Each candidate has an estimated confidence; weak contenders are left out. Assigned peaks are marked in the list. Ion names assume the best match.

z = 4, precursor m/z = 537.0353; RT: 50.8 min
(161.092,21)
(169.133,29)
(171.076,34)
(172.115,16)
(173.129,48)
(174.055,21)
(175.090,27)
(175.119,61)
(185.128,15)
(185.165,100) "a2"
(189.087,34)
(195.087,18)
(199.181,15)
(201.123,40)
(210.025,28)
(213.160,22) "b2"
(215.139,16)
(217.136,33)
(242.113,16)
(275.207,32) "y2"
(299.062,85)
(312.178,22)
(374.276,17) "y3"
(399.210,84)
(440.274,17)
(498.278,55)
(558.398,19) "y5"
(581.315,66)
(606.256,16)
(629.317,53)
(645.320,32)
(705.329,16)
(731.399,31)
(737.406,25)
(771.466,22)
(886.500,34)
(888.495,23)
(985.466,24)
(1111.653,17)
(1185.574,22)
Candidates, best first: {"IVSTADVGHDEFSTQALVKK": 0.60}

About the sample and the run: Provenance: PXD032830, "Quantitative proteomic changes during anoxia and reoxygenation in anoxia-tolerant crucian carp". Sample conditions: organism: Carassius carassius. Enzyme used for proteolysis: trypsin. Acquisition was done on Q Exactive.